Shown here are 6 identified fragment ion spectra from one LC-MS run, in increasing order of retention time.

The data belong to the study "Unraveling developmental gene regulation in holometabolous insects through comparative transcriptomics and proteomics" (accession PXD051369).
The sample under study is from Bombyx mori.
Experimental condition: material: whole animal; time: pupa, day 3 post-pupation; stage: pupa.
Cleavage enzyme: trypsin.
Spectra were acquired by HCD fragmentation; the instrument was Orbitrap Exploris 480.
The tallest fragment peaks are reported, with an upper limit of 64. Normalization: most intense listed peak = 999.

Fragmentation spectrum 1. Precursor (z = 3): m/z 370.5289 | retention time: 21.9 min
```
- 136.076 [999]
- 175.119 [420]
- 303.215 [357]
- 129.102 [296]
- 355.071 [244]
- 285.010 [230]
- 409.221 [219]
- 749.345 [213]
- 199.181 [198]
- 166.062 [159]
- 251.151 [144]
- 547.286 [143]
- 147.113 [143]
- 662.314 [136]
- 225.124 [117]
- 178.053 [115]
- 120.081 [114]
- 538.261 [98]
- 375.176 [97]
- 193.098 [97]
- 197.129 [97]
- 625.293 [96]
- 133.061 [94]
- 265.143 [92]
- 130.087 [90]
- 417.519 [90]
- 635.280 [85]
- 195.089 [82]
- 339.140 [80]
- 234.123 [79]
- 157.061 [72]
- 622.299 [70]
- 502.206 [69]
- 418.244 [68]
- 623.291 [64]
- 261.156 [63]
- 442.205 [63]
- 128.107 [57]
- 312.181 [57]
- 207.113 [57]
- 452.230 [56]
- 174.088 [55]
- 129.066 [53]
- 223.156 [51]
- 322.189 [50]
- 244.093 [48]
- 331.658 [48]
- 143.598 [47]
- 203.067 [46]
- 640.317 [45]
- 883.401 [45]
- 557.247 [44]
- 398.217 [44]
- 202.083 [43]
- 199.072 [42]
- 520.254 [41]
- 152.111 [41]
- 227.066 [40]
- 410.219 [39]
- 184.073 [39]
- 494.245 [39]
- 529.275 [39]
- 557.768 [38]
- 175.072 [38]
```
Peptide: LIDQQNHNK
Conf.: 90%
Peak annotations: y1 (147.11), y2 (261.16), y3 (398.22), y5 (640.32), y7 (883.40), y7^2+ (442.21), y1-18 (129.10), y1-17 (130.09), y4-18 (494.25), y5-17 (623.29), a2 (199.18)
Likely interfering peptide: IIHGSGYSDEDKR (4+), giving y1 (175.12), y2 (303.22), y3 (418.24), y4 (547.29), y5 (662.31), y6 (749.35)

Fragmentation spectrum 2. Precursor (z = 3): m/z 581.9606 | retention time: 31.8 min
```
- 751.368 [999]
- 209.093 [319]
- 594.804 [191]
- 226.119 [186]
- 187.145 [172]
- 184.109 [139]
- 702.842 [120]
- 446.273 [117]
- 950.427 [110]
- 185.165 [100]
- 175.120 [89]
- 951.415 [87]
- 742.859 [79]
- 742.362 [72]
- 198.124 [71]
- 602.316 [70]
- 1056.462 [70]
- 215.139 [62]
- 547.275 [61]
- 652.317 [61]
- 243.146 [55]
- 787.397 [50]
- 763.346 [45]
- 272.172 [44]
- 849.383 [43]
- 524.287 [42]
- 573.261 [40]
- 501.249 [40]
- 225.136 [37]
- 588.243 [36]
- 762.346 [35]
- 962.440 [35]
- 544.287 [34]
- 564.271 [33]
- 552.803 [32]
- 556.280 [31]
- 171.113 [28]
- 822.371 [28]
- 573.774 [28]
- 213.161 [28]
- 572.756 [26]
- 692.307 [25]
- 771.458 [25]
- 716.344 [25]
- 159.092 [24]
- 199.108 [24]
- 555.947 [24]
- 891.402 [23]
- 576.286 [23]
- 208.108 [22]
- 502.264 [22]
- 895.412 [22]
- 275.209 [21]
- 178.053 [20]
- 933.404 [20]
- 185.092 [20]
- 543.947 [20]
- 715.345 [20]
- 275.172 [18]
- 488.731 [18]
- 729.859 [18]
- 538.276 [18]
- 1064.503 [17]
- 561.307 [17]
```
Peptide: NKPTDGSTRPEDALSR
Conf.: 99%
Peak annotations: y1 (175.12), y4 (446.27), y7 (787.40), y11^2+ (594.80), y12^2+ (652.32), y13^2+ (702.84), y14^2+ (751.37), y14^3+ (501.25), y15^3+ (543.95), b2 (243.15), b5 (556.28), y14-18^2+ (742.36), y14-17^2+ (742.86), b2-18 (225.14), b2-17 (226.12), precursor-17^3+ (576.29), int PT-28 (171.11), int PT (199.11)
Likely interfering peptide: TTAQADAEAMR (2+), giving y6 (692.31), y7 (763.35), y8 (891.40), y9 (962.44)

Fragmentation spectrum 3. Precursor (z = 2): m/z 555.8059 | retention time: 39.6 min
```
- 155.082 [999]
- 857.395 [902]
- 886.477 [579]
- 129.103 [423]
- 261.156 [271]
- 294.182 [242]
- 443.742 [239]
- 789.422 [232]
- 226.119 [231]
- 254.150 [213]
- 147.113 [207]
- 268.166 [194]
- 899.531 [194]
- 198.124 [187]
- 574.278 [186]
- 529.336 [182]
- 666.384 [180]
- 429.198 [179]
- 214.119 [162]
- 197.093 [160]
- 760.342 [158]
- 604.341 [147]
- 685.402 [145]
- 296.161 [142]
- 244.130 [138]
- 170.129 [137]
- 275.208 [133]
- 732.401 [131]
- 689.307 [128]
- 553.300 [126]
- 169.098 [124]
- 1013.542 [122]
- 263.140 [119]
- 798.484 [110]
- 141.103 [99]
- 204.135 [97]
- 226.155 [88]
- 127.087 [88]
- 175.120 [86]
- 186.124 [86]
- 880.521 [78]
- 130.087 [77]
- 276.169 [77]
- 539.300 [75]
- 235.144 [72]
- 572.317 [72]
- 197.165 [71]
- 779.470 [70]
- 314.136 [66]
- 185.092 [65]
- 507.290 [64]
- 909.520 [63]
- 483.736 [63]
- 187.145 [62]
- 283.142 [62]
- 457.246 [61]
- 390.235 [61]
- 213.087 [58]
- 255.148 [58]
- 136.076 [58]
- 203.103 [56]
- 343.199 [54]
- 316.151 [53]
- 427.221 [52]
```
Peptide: ETTLLYDKK
Conf.: 90%
Peak annotations: y1 (147.11), y2 (275.21), y3 (390.24), y4 (553.30), y5 (666.38), y6 (779.47), y7 (880.52), y1-18 (129.10), y1-17 (130.09), b2-18 (213.09), b3-18 (314.14), b4-18 (427.22), a2 (203.10), immonium Y (136.08)

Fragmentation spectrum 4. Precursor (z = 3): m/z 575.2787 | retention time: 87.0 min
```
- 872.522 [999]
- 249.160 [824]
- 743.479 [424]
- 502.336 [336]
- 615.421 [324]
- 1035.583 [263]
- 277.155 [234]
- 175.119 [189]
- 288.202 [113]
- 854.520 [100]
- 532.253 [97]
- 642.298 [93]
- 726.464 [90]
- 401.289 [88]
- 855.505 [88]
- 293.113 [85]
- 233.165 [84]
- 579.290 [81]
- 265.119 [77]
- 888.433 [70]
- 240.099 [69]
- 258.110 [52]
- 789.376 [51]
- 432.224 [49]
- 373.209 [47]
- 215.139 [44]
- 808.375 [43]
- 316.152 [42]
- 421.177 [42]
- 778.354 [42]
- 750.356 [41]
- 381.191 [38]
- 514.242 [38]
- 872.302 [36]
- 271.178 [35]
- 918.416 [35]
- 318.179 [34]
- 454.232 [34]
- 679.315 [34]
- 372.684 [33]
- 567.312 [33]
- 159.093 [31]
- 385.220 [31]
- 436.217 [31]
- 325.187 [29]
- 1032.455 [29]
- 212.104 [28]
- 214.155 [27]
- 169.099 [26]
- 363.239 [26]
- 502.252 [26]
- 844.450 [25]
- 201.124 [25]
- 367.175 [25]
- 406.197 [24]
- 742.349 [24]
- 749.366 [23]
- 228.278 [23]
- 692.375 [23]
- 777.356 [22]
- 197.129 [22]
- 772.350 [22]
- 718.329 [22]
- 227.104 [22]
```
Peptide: TGAHFQFENLFNGNK
Conf.: 90%
Peak annotations: y3 (318.18), y4 (432.22), y5 (579.29), y6 (692.38), b4 (367.18), b5 (514.24), b6 (642.30), b7 (789.38), b8 (918.42), b9 (1032.46), b3-18 (212.10), b7-17 (772.35)
Likely interfering peptide: LYEQLTILR (2+), giving y1 (175.12), b2 (277.16), y2 (288.20), y3 (401.29), b3 (406.20), y4 (502.34), y5 (615.42), y6 (743.48), y7 (872.52), y8 (1035.58)

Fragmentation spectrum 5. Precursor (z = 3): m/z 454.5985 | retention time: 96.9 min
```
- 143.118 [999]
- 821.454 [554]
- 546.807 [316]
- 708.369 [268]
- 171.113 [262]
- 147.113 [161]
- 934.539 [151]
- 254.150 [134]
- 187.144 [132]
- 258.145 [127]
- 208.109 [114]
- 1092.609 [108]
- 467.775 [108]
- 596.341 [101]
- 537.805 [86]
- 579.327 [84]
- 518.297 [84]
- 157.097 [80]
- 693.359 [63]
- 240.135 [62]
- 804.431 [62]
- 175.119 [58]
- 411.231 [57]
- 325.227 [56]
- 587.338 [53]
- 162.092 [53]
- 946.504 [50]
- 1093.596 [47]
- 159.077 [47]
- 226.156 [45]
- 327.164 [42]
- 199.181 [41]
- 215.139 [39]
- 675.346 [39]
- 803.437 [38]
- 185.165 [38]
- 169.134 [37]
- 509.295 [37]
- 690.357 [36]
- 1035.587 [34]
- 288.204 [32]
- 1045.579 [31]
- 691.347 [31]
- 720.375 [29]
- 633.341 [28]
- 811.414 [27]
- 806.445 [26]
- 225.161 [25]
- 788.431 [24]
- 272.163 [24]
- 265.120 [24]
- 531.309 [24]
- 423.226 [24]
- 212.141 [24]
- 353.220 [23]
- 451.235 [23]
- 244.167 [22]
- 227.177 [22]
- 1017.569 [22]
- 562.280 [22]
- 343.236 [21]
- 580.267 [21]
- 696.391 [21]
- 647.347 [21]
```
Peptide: GLVGTIIERFEK
Conf.: 99%
Peak annotations: y1 (147.11), y3 (423.23), y4 (579.33), y5 (708.37), y6 (821.45), y6^2+ (411.23), y7 (934.54), y7^2+ (467.78), y8 (1035.59), y8^2+ (518.30), y9 (1092.61), y9^2+ (546.81), y10^2+ (596.34), b2 (171.11), y2-18 (258.15), y5-18 (690.36), y5-17 (691.35), y6-18 (803.44), y6-17 (804.43), y8-18 (1017.57), y8-18^2+ (509.30), y9-18^2+ (537.81), y10-18^2+ (587.34), a2 (143.12), int VG (157.10), int GT (159.08), int TI-28 (187.14), int II-28 (199.18), int TI (215.14), int II (227.18), int GTI-18 (254.15), int GTI (272.16)

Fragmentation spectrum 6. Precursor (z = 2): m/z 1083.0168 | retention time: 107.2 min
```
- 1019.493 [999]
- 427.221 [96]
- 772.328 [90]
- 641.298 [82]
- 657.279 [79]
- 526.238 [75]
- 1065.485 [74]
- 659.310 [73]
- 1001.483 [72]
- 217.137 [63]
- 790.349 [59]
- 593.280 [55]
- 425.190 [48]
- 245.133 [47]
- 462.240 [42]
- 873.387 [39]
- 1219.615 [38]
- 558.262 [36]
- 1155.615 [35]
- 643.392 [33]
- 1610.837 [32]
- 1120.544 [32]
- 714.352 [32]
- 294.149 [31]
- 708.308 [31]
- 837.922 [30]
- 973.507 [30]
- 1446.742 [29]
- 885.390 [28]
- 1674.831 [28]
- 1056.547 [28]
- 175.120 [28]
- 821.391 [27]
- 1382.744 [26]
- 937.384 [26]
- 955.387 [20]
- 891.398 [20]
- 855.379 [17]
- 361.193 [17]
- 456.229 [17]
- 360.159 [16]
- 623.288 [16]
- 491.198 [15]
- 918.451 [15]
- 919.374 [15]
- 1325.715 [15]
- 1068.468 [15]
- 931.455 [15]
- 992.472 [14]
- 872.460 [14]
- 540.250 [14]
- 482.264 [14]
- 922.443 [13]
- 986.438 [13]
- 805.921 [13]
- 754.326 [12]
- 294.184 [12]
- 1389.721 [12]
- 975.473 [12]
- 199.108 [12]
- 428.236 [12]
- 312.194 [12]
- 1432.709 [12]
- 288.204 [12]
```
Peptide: MLMDPMGGIVM(+15.99)TNDGNAILR
Conf.: 90%
Peak annotations: y1 (175.12), y2 (288.20), y6 (643.39), y8 (872.46), y9 (973.51), y10 (1120.54), y11 (1219.62), y13 (1389.72), y14 (1446.74), y16 (1674.83), y16^2+ (837.92), b2 (245.13), b4 (491.20), y10-64 (1056.55), y11-64 (1155.62), y13-64 (1325.72), y14-64 (1382.74), y16-64 (1610.84), y16-64^2+ (805.92), a2 (217.14)